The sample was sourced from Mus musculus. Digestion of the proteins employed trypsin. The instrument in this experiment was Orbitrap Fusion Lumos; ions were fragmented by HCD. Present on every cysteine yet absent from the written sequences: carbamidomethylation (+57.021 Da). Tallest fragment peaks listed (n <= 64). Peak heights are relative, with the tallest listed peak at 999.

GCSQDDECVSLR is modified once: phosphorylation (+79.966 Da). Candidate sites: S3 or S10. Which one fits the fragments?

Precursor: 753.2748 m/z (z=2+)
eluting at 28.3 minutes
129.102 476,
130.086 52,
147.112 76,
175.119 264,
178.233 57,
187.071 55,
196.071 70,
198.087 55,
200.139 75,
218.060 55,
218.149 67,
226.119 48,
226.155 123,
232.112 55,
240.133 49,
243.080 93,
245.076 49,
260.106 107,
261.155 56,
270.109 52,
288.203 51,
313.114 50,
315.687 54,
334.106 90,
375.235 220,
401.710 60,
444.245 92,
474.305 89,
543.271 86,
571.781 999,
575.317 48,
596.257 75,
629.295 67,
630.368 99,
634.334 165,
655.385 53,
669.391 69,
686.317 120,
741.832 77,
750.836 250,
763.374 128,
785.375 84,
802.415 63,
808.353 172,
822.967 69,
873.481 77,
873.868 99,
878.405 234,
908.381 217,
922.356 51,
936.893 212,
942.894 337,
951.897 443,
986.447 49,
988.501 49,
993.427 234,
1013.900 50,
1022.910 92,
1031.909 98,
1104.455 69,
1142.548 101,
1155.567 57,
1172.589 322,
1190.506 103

The position is S3, as in GCS[Phospho]QDDECVSLR. Ion(s) y3+ at 375.235, y7+ at 878.405 and y8+ at 993.427: match for S3, no match for S10.

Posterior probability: 0.99
Labelled peaks: 175.119: y1+; 218.060: b2+; 288.203: y2+; 375.235: y3+; 474.305: y4+; 634.334: y5+; 763.374: y6+; 878.405: y7+; 993.427: y8+; 1104.455: y9-NH3+; 1190.506: y10-H3PO4+